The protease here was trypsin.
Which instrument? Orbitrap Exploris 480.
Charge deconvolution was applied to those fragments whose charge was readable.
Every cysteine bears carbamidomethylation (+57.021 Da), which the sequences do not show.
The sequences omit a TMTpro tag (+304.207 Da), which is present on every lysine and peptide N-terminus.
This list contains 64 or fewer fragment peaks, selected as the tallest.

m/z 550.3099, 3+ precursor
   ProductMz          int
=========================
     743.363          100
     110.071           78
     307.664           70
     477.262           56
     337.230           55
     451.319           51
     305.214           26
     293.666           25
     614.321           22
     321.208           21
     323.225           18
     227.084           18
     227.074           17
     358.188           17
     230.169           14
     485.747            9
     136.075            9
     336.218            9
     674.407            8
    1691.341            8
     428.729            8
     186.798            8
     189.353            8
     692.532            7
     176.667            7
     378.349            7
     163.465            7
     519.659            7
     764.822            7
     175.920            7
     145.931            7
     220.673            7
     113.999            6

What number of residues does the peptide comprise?
The peptide has 9 residues.

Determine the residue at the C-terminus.
K = lysine.

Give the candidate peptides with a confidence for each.
  GDHELNEVK (prob. 0.99)

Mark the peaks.
743.363 is b4+ | 110.071 is H immonium | 307.664 is b3++ | 477.262 is b2+ | 451.319 is y1+ | 305.214 is cleaved tag | 614.321 is b3+ | 485.747 is b6++ | 428.729 is b5++

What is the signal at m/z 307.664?
m/z: 307.664 | Ion: b3++ | Description: the first 3 residues (GDH), charge 2+

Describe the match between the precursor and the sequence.
Expected m/z 550.3099; deviation +0.1 ppm.

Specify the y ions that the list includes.
y1.

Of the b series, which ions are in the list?
b2, b3, b4, b5 and b6.